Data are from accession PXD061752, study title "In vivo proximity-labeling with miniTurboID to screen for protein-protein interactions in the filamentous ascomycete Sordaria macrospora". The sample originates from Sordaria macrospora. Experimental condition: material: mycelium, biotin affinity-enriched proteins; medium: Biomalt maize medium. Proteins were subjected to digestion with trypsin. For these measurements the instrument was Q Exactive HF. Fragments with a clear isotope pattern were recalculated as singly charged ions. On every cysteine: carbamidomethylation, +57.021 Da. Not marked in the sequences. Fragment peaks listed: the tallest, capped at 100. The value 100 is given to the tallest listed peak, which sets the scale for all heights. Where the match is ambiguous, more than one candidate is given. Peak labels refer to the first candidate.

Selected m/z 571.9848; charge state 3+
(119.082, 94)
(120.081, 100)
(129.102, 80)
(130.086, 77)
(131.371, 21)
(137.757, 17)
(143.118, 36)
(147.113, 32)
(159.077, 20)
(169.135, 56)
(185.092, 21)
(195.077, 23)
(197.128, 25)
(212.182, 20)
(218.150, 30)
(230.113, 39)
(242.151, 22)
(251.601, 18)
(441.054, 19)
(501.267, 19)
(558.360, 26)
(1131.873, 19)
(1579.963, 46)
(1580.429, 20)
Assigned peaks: 147.113 -> y1 +K, 218.150 -> y2 +A, 558.360 -> y6, 230.113 -> b2 +TQ, 501.267 -> b5 +GLT, 129.102 -> y1-H2O, 130.086 -> y1-NH3, 242.151 -> int(GLA)
Putative IDs:
1. TQGLTPVTTEQGLAVAK: 90%
PTMs: none
Theoretical neutral mass: 1712.9309 Da
Precursor mass error: +1.0 ppm
Explained intensity: 37%
Bond coverage: 5 of 16
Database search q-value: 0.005
Source protein: RHO1 protein (SMACR_08281, A0A8S8ZMJ0)
Location: 224-240
Observed mass: 1712.933 Da